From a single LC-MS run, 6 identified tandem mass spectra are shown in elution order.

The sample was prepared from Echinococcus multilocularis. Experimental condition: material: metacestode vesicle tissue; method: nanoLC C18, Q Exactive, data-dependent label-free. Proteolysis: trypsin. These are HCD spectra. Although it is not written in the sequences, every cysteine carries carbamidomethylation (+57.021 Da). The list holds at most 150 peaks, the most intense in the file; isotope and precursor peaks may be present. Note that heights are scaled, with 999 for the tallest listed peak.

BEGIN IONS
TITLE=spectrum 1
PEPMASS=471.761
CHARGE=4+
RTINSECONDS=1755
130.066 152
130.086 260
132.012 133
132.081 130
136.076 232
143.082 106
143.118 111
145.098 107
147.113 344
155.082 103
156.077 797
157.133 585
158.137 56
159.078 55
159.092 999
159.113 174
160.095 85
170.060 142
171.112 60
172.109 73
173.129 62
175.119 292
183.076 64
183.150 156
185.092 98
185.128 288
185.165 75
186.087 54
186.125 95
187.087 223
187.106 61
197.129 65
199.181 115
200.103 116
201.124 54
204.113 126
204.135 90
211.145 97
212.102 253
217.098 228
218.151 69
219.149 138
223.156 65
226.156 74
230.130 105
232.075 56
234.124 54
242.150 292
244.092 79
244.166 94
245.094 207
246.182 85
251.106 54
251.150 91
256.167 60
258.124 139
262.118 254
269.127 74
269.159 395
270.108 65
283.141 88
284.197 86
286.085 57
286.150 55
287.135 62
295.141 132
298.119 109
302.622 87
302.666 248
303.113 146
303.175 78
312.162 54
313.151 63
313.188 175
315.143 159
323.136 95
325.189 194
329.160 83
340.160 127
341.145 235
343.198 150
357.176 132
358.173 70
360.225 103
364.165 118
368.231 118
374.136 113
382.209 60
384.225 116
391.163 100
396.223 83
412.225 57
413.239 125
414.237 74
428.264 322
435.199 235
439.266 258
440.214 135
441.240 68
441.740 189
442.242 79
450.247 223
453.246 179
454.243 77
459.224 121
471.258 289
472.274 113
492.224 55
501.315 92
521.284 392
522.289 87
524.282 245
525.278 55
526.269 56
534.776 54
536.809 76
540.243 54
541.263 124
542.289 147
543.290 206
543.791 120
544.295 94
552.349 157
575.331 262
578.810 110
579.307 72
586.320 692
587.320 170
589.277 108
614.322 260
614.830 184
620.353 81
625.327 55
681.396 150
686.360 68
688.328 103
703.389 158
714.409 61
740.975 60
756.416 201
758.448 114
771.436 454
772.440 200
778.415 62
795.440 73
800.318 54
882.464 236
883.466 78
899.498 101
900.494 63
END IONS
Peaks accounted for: 130.086 = y1-NH3 | 147.113 = y1 | 157.133 = a2 | 158.137 = a2 M+1 | 159.092 = W immonium | 160.095 = W immonium M+1 | 185.128 = b2 | 246.182 = y2 | 256.167 = int AIA | 269.127 = int QAS-H2O | 287.135 = int QAS | 313.188 = b3 | 323.136 = int PEN-H2O | 329.160 = int AAW | 341.145 = int PEN | 343.198 = y3-NH3 | 358.173 = int QASA | 360.225 = y3 | 384.225 = b4 | 440.214 = int PENV | 441.240 = y8-H2O 2+ | 441.740 = y8-NH3 2+ | 442.242 = int IAAW | 450.247 = y8 2+ | 453.246 = b5-H2O | 471.258 = prec 4+ | 524.282 = b6-H2O | 534.776 = y9-NH3 2+ | 542.289 = b6 | 543.290 = y9 2+ | 543.791 = y9 2+ M+1 | 544.295 = y9 2+ M+2 | 578.810 = y10 2+ | 579.307 = y10 2+ M+1 | 586.320 = y5 | 587.320 = y5 M+1 | 614.322 = y11 2+ | 714.409 = y6 | 771.436 = y7 | 772.440 = y7 M+1 | 882.464 = y8-NH3 | 883.466 = y8-NH3 M+1 | 899.498 = y8 | 900.494 = y8 M+1
Likeliest peptide: ALQASAIAAWQGKPENVK at M+2
Conf.: 99%
Lower-ranked matches: none
Theoretical neutral mass: 1881.0108 Da
Bond coverage: 14 of 17
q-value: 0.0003
Order not fixed by the main ion series: A1-L2, S5-A6, P14-E15

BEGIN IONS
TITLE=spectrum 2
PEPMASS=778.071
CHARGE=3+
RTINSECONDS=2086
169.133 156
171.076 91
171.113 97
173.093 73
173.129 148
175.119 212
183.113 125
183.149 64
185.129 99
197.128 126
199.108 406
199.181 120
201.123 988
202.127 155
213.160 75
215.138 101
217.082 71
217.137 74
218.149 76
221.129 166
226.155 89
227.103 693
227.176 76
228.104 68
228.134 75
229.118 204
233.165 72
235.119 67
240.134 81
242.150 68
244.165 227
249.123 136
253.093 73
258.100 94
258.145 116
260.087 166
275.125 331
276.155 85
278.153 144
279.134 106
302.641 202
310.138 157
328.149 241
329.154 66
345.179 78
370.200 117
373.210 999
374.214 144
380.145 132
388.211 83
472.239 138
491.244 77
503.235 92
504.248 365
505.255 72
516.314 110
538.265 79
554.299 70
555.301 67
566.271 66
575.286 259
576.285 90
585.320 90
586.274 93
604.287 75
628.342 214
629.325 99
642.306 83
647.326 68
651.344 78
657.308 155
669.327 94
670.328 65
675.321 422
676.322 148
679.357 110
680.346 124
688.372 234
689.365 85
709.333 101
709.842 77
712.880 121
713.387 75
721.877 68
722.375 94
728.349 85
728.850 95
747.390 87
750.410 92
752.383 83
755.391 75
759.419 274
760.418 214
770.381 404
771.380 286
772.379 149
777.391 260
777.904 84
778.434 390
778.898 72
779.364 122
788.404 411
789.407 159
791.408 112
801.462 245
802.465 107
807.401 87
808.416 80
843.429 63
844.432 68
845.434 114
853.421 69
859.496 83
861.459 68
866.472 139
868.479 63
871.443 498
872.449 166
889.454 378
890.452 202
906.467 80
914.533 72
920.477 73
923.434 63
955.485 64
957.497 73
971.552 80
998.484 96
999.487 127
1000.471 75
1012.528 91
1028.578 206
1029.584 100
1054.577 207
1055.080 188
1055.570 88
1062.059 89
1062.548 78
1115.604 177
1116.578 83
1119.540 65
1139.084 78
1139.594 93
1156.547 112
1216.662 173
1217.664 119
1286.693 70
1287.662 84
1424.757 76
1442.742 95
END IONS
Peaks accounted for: 171.113 = int GL | 173.093 = int TA | 185.129 = int AL | 197.128 = int LT-H2O | 199.108 = int TP | 199.181 = int LL-CO | 201.123 = int LD-CO | 202.127 = int LD-CO M+1 | 215.138 = int LT | 217.082 = int DT | 227.103 = int PE | 227.176 = int LL | 228.104 = int PE M+1 | 228.134 = int GGL | 229.118 = int LD | 258.145 = y2-H2O | 275.125 = b2 | 276.155 = y2 | 302.641 = b5 2+ | 310.138 = int TPE-H2O | 328.149 = int TPE | 329.154 = int TPE M+1 | 370.200 = b3-H2O | 373.210 = y3 | 374.214 = y3 M+1 | 388.211 = b3 | 503.235 = b4 | 504.248 = y4 | 505.255 = y4 M+1 | 575.286 = y5 | 576.285 = a5 | 586.274 = b5-H2O | 604.287 = b5 | 647.326 = a6 | 657.308 = b6-H2O | 675.321 = b6 | 676.322 = b6 M+1 | 688.372 = y6 | 709.333 = b14 2+ | 712.880 = y14-H2O 2+ | 713.387 = y14-H2O 2+ M+1 | 721.877 = y14 2+ | 722.375 = y14 2+ M+1 | 770.381 = b7-H2O | 771.380 = b7-H2O M+1 | 772.379 = b7-H2O M+2 | 788.404 = b7 | 789.407 = b7 M+1 | 801.462 = y7 | 802.465 = y7 M+1 | 861.459 = a8 | 871.443 = b8-H2O | 872.449 = b8-H2O M+1 | 889.454 = b8 | 890.452 = b8 M+1 | 906.467 = y18-NH3 2+ | 914.533 = y8 | 971.552 = y9 | 1028.578 = y10 | 1029.584 = y10 M+1 | 1115.604 = y11 | 1216.662 = y12 | 1217.664 = y12 M+1 | 1424.757 = y14-H2O | 1442.742 = y14
Likeliest peptide: HHLDTALTPETSGGLLIAMPEK at M+1
Conf.: 99%
Lower-ranked matches: none
Theoretical neutral mass: 2330.1940 Da
Bond coverage: 18 of 21
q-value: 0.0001
Order not fixed by the main ion series: P9-E10, E21-K22

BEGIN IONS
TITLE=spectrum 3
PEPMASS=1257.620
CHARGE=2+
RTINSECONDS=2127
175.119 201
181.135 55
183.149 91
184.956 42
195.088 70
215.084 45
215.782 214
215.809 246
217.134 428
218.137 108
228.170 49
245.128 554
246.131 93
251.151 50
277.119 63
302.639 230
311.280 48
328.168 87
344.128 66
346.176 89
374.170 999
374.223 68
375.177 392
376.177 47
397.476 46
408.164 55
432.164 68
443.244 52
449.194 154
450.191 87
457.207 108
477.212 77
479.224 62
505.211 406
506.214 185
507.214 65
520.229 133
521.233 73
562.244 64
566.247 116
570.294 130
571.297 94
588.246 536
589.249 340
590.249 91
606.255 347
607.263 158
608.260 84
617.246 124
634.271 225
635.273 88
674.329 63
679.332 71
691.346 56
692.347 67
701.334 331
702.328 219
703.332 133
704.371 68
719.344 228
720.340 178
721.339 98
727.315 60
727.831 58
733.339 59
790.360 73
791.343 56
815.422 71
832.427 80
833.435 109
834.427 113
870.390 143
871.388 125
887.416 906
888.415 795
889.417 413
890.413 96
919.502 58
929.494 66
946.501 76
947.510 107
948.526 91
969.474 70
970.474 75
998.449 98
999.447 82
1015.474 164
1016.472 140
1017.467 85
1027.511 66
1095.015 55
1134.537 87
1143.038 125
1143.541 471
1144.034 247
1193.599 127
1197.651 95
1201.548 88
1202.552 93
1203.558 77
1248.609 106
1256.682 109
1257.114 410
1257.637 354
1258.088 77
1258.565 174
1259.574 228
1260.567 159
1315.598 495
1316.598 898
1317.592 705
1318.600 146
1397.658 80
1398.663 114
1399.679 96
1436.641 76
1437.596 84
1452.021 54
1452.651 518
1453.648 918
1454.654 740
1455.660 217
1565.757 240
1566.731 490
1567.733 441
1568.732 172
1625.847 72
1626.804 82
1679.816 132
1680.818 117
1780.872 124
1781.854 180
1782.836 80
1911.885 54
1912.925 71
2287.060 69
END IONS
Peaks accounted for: 175.119 = y1 | 228.170 = b2 | 374.170 = int PFE | 375.177 = int PFE M+1 | 376.177 = int PFE M+2 | 432.164 = y4-NH3 | 449.194 = y4 | 505.211 = int PFEM | 506.214 = int PFEM M+1 | 507.214 = int PFEM M+2 | 520.229 = y5 | 521.233 = y5 M+1 | 617.246 = y6-NH3 | 634.271 = y6 | 635.273 = y6 M+1 | 719.344 = int PFEMTI | 727.315 = y14 2+ | 733.339 = y7 | 790.360 = y8 | 815.422 = b7-H2O | 833.435 = b7 | 870.390 = y9-NH3 | 871.388 = y9-NH3 M+1 | 887.416 = y9 | 888.415 = y9 M+1 | 889.417 = y9 M+2 | 929.494 = b8-NH3 | 946.501 = b8 | 947.510 = b8 M+1 | 1134.537 = y21-NH3 2+ | 1143.038 = y21 2+ | 1143.541 = y21 2+ M+1 | 1144.034 = y21 2+ M+2 | 1202.552 = y11 | 1203.558 = y11 M+1 | 1259.574 = y12 | 1260.567 = y12 M+1 | 1316.598 = y13 | 1317.592 = y13 M+1 | 1318.600 = y13 M+2 | 1436.641 = y14-NH3 | 1453.648 = y14 | 1454.654 = y14 M+1 | 1455.660 = y14 M+2 | 1566.731 = y15 | 1567.733 = y15 M+1 | 1568.732 = y15 M+2 | 1625.847 = b14 | 1679.816 = y16 | 1680.818 = y16 M+1 | 1780.872 = y17 | 1911.885 = y18
Likeliest peptide: KVPFEMTIIHGGWQ[Deamidated]PGVNAGGCR at M+2
Conf.: 90%
Lower-ranked matches: none
Theoretical neutral mass: 2511.2151 Da
Bond coverage: 16 of 22
Order not fixed by the main ion series: K1-V2, P3-E5, W13-Q14, G20-C22

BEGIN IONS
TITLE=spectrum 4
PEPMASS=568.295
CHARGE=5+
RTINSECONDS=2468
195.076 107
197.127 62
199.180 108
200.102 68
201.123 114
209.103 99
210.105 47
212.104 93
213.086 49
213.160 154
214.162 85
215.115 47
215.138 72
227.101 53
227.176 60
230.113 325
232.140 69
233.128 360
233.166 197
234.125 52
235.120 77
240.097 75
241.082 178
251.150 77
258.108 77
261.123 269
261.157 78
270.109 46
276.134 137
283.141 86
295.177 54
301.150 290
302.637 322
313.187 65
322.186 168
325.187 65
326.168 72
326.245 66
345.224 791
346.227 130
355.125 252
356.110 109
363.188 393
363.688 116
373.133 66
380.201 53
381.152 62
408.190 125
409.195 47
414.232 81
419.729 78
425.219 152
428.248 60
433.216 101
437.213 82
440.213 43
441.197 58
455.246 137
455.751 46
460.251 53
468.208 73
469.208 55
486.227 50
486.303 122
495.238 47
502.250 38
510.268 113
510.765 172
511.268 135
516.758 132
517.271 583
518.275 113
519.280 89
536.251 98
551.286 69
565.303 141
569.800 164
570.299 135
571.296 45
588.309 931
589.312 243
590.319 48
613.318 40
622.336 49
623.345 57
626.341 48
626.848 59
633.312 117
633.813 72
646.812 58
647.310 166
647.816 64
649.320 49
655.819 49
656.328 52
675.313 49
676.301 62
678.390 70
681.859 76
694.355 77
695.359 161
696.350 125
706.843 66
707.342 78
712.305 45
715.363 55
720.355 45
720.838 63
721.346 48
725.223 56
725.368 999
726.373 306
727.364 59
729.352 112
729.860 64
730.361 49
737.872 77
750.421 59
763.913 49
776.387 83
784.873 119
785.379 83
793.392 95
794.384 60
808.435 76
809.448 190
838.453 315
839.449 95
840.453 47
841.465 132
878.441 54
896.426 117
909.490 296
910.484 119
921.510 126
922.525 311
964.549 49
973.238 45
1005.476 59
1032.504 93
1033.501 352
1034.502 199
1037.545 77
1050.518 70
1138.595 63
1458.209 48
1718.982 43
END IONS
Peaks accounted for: 197.127 = int LT-H2O | 200.102 = int QA | 209.103 = int HA | 215.115 = y2-NH3 | 215.138 = int LT | 230.113 = a2 | 232.140 = y2 | 233.128 = int PY-CO | 235.120 = int HP | 240.097 = b2-H2O | 241.082 = b2-NH3 | 251.150 = int LH | 258.108 = b2 | 261.123 = int PY | 276.134 = int FQ | 283.141 = int TQA-H2O | 301.150 = int TQA | 313.187 = int QAI | 322.186 = int ALH | 345.224 = y3 | 346.227 = y3 M+1 | 355.125 = b3-H2O | 356.110 = b3-NH3 | 363.188 = y7 2+ | 363.688 = y7 2+ M+1 | 373.133 = b3 | 380.201 = y11 3+ | 381.152 = int HAGD | 408.190 = int PYF | 409.195 = int PYF M+1 | 414.232 = int LTQA | 419.729 = y8 2+ | 428.248 = int LKDA | 437.213 = int DALH | 455.246 = y9 2+ | 455.751 = y9 2+ M+1 | 460.251 = y4 | 468.208 = b4-H2O | 510.268 = y10-H2O 2+ | 510.765 = y10-NH3 2+ | 511.268 = int LHPY | 516.758 = b9-H2O 2+ | 517.271 = y5 | 518.275 = y5 M+1 | 536.251 = int PYFQ | 588.309 = y6 | 589.312 = y6 M+1 | 590.319 = y6 M+2 | 626.341 = y12 2+ | 626.848 = y12 2+ M+1 | 646.812 = b11-H2O 2+ | 647.310 = b11-NH3 2+ | 647.816 = b11-NH3 2+ M+1 | 655.819 = b11 2+ | 681.859 = y13-NH3 2+ | 720.355 = b12-H2O 2+ | 720.838 = b12-NH3 2+ | 725.368 = y7 | 726.373 = y7 M+1 | 763.913 = y14 2+ | 784.873 = b13-NH3 2+ | 785.379 = b13-NH3 2+ M+1 | 793.392 = b13 2+ | 838.453 = y8 | 839.449 = y8 M+1 | 840.453 = y8 M+2 | 896.426 = b8-NH3 | 909.490 = y9 | 1032.504 = b9-H2O | 1033.501 = b9-NH3 | 1034.502 = b9-NH3 M+1 | 1037.545 = y10 | 1050.518 = b9 | 1138.595 = y11
Likeliest peptide: QEDLKDALHPYFQLTQAIHAGDLGR at M+1
Conf.: 99%
Lower-ranked matches: none
Theoretical neutral mass: 2835.4304 Da
Bond coverage: 15 of 24
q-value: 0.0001
Order not fixed by the main ion series: Q1-E2, L4-H9, P10-Y11, F12-Q13, G24-R25

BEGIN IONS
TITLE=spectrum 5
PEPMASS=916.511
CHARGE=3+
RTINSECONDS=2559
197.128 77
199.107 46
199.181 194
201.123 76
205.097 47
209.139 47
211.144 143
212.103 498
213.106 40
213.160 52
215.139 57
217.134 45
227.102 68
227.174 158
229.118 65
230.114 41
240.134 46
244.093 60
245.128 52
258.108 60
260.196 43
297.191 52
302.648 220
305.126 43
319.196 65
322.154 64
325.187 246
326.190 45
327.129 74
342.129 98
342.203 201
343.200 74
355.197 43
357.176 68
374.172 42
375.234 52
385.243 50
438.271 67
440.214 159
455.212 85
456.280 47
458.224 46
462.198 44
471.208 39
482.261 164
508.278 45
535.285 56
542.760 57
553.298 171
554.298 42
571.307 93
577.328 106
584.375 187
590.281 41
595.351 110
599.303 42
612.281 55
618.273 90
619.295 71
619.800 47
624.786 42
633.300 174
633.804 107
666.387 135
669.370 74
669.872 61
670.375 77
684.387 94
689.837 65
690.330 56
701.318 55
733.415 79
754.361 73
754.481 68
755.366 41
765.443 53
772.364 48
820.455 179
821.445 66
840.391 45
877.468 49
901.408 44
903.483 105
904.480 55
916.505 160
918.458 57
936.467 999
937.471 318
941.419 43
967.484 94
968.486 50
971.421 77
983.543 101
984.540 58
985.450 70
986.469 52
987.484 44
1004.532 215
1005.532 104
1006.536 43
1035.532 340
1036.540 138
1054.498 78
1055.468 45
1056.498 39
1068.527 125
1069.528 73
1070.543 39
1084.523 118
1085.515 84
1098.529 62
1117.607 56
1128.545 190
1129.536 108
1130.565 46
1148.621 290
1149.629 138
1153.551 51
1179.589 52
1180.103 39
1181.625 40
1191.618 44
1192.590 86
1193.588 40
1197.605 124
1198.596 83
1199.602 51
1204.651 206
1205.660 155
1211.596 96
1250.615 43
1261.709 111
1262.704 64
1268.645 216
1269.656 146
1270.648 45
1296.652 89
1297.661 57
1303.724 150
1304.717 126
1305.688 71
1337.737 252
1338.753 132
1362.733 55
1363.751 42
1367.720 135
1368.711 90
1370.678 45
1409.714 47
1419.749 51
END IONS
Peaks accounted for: 197.128 = b2 | 260.196 = y2 | 542.760 = b9 2+ | 584.375 = y5 | 599.303 = b10 2+ | 669.370 = y12 2+ | 669.872 = y12 2+ M+1 | 670.375 = y12 2+ M+2 | 754.481 = y7 | 840.391 = b7 | 971.421 = b8 | 983.543 = y9 | 984.540 = y9 M+1 | 1084.523 = b9 | 1130.565 = b20 2+ | 1179.589 = b10-H2O | 1197.605 = b10 | 1296.652 = b11 | 1297.661 = b11 M+1 | 1337.737 = y12
Likeliest peptide: VPFETHEMLIVLPEKNDGLPNLLK at M+1
Conf.: 85%
Lower-ranked matches: another sequence or form 15%
Theoretical neutral mass: 2745.4775 Da
Bond coverage: 12 of 23
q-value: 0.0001
Order not fixed by the main ion series: V1-P2, F3-E7, P13-K15, N16-D17, G18-L19, N21-L22, L23-K24

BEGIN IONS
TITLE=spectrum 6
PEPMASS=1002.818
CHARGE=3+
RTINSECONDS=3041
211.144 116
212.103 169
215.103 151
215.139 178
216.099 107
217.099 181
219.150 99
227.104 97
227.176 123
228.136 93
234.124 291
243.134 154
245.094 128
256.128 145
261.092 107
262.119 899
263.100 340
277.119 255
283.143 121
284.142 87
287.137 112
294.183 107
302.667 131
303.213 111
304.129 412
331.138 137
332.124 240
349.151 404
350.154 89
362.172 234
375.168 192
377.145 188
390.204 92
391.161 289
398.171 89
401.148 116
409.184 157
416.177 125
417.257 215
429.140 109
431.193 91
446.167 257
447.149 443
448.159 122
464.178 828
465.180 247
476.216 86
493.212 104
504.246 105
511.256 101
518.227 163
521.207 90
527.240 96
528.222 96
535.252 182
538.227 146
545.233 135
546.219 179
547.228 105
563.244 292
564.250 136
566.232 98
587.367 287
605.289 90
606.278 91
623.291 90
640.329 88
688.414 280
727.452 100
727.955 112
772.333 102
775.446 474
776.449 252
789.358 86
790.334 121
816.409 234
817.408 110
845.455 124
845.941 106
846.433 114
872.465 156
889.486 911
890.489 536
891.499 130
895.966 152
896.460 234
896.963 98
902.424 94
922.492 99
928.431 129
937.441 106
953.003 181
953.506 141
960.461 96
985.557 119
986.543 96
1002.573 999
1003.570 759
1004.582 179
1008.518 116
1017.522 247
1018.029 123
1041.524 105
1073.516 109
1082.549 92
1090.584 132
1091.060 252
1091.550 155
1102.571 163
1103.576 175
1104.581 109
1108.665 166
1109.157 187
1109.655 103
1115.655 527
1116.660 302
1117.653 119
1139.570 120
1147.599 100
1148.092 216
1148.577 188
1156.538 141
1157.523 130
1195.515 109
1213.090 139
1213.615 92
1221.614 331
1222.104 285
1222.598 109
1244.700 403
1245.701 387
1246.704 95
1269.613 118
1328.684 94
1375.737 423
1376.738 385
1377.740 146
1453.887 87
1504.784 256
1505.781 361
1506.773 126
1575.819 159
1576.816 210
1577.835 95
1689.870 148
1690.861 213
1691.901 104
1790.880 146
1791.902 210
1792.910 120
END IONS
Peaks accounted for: 215.103 = int DV | 215.139 = int LT | 227.176 = int IL | 228.136 = int LN | 234.124 = int NF-CO | 243.134 = int EL | 261.092 = int EM | 262.119 = int NF | 277.119 = int FE | 294.183 = y5 2+ | 303.213 = y2 | 331.138 = b3-H2O | 332.124 = b3-NH3 | 349.151 = b3 | 350.154 = b3 M+1 | 362.172 = int FDV | 377.145 = int NFD | 390.204 = int FEL | 391.161 = int NFE | 417.257 = y3 | 446.167 = b4-H2O | 447.149 = b4-NH3 | 464.178 = b4 | 465.180 = b4 M+1 | 476.216 = int NFDV | 504.246 = int NFEL | 535.252 = a5 | 538.227 = int FNFE | 545.233 = b5-H2O | 546.219 = b5-NH3 | 563.244 = b5 | 564.250 = b5 M+1 | 587.367 = y5 | 688.414 = y6 | 775.446 = y7 | 776.449 = y7 M+1 | 845.941 = y15 2+ | 872.465 = y8-NH3 | 889.486 = y8 | 890.489 = y8 M+1 | 891.499 = y8 M+2 | 896.460 = y16 2+ | 896.963 = y16 2+ M+1 | 953.003 = y17 2+ | 953.506 = y17 2+ M+1 | 985.557 = y9-NH3 | 1008.518 = y18-H2O 2+ | 1017.522 = y18 2+ | 1018.029 = y18 2+ M+1 | 1082.549 = y19-NH3 2+ | 1091.060 = y19 2+ | 1115.655 = y10 | 1116.660 = y10 M+1 | 1139.570 = y20-NH3 2+ | 1148.092 = y20 2+ | 1213.090 = y21-NH3 2+ | 1221.614 = y21 2+ | 1244.700 = y11 | 1245.701 = y11 M+1 | 1246.704 = y11 M+2 | 1375.737 = y12 | 1376.738 = y12 M+1 | 1377.740 = y12 M+2 | 1504.784 = y13 | 1505.781 = y13 M+1 | 1506.773 = y13 M+2 | 1575.819 = y14 | 1576.816 = y14 M+1 | 1690.861 = y15 | 1791.902 = y16 | 1792.910 = y16 M+1
Likeliest peptide: SNFDVFNFELTN[Deamidated]AEMEILNSTGLNKR at M+2
Conf.: 90%
Lower-ranked matches: none
Theoretical neutral mass: 3003.4284 Da
Bond coverage: 20 of 25
Order not fixed by the main ion series: S1-F3, G22-L23, K25-R26